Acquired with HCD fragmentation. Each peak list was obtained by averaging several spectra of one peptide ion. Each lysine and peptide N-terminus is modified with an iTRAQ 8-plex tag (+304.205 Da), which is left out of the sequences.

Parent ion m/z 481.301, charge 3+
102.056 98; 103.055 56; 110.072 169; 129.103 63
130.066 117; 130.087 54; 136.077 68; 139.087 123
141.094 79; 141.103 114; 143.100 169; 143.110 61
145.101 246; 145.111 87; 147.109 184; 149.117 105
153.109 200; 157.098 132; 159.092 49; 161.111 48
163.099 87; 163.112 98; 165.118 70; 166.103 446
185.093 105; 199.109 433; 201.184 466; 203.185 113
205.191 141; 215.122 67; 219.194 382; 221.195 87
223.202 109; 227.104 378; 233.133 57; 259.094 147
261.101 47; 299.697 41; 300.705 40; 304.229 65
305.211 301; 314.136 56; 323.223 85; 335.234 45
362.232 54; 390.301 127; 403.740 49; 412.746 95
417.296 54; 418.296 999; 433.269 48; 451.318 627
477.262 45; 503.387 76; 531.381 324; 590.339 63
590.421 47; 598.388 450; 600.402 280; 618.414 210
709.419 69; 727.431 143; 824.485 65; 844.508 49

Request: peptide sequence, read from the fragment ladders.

The neutral mass of the precursor (m/z 481.301, 3+) is 1440.881 Da.

y ladder from the C-terminus, baseline water + proton = 19.018:
y1 451.318: +432.300 = K(+304.21)
y2 598.388: +147.070 = F
y3 727.431: +129.043 = E
y4 824.485: +97.054 = P
From the end of the y ladder to the whole peptide (MH+): 617.40 = a gap, left open

b series, reading in from the N-terminus, initial value a proton (1.007):
b1 418.296: +417.289 = L/I with the terminal +304.21
b2 531.381: +113.085 = L/I
b3 618.414: +87.033 = S
b5 844.508: +226.094 = a gap that may be E + P (this step gives no order)
From the end of the b ladder to the whole peptide (MH+, less water): 579.37 = a gap that may be F + K(+304.21) (this step gives no order)

Assigned peptide LLSPEFK, theoretical mass 1440.880 Da. The masses do not tell L from I, so that choice is not read from the ladders.

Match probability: 99%
Peak assignments: b1+ at 418.296, y1+ at 451.318, y2+ at 598.388, b2+ at 531.381, cleaved tag at 305.211, b3-H2O+ at 600.402, b3+ at 618.414, y3+ at 727.431, a1+ at 390.301, immonium E at 102.056, y4++ at 412.746, a2+ at 503.387, y3-H2O+ at 709.419, y4+ at 824.485, internal SPE at 314.136, y4-H2O++ at 403.740, b5+ at 844.508, a3+ at 590.421, y2++ at 299.697